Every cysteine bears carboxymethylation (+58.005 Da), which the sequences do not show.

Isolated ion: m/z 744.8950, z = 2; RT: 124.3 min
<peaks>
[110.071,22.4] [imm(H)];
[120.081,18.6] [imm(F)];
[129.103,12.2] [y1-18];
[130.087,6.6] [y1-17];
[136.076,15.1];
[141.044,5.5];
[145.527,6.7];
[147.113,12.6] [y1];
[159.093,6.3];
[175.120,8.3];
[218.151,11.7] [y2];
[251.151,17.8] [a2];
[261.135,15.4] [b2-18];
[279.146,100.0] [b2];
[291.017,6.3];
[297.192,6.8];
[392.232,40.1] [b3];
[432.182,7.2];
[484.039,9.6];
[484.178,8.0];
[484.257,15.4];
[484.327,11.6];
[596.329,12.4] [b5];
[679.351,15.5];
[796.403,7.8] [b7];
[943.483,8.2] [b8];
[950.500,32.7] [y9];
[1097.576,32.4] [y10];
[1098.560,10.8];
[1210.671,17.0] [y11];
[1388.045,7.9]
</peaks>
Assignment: (+27.99)-IHLFGAEFTQVAK
Confidence in the match: fairly high
Alternatives: -
Mods: formylation on the N-terminus | Molecular formula: C70H105N17O19 | Precursor mass error: -1.2 ppm | Intensity explained: 72% | Cleavages seen: 8 of 12 | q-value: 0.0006 | Source protein: Rho GTPase-activating protein 29 (ARHGAP29, Q52LW3) | Location: 666-678 | Taxon: Homo sapiens

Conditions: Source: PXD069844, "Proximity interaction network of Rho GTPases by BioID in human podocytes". The biological material was derived from Homo sapiens. Sample conditions: material: immortalized podocytes, streptavidin pulldown; treatment: BioID bait Cdc42; genotype: wild type. Digestion protease: trypsin. Analysis was carried out on Orbitrap Fusion.